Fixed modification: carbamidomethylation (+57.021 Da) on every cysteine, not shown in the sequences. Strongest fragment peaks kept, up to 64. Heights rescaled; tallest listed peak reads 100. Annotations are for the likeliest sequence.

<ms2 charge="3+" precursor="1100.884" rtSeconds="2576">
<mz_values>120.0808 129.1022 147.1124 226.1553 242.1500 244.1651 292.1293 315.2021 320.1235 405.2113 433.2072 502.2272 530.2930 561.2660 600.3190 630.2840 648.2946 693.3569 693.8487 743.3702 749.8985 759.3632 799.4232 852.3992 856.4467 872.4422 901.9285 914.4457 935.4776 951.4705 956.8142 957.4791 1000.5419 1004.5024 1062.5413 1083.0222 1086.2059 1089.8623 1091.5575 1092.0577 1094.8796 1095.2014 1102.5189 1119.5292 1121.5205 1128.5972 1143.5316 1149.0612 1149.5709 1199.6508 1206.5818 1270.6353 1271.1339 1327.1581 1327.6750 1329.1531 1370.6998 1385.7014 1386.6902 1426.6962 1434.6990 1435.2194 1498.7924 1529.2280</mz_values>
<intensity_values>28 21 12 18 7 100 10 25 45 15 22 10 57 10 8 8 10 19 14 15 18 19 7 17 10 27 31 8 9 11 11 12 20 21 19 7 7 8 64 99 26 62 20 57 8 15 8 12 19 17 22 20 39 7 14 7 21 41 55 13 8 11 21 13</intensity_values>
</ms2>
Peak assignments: 147.1124 (y1); 1270.6353 (y23++); 1385.7014 (y25++); 1435.2194 (y26++); 129.1022 (y1-H2O); 1426.6962 (y26-NH3++); 743.3702 (b7-H2O); 1271.1339 (b24-H2O++); 1327.6750 (b25-H2O++); 1094.8796 (precursor-H2O+++); 1095.2014 (precursor-NH3+++)
Call: SRTSVQ[+0.9840]TEDDQLIAGQSARAIMAQLPQEQK (very weak); alternatively SRTSVQTEDDQLIAGQSARAIMAQLPQEEK (very weak); alternatively SRTSVQTEDDQLIAGQSARAIMAQLPQEQ[+0.9840]K (very weak); alternatively VSVDEPGPGLSGEQGPPGLKGAKGEPGSNGDQGPK isolated at M+1 (very weak)
Measured neutral mass: 3299.630 Da

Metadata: Sample: Homo sapiens. Conditions of this sample: strain: HUVEC; material: endothelial cell lysate immunoprecipitate; genotype: wild-type p130Cas overexpression; treatment: VEGF; time: 10 min; extract: p130Cas IP; method: nanoLC-MS/MS Q Exactive, label-free DDA. The enzyme used for digestion was trypsin. Tandem mass spectra were obtained by HCD.